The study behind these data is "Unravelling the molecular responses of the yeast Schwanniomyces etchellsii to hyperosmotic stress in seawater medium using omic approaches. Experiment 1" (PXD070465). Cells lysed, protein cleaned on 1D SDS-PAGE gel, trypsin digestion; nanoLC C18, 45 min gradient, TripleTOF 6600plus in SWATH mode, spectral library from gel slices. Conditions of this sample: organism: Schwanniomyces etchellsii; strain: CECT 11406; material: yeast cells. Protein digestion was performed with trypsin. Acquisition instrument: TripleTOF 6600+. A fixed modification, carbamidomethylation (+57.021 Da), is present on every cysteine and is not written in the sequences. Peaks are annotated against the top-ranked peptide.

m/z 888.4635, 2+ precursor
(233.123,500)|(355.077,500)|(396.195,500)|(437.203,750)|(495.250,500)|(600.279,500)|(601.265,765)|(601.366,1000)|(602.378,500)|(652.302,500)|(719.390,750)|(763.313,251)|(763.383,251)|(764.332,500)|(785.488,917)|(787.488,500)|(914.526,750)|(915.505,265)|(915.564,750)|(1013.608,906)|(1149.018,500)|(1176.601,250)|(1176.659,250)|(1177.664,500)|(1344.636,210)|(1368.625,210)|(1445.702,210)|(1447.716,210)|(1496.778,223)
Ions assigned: 437.203 -> b4+ | 601.366 -> y6+ | 652.302 -> int. PYYVE | 785.488 -> y8+ | 914.526 -> y9+ | 1013.608 -> y10+ | 1176.659 -> y11+ | 1445.702 -> b13+
Peptide call: (-17.03)-QDLPYYVEALGNVLAK (strong, 90%)
PTMs: cyclisation to pyroglutamate on the N-terminus
Formula: C83H126N18O25
Bonds covered: 7 of 15
Observed mass: 1774.912 Da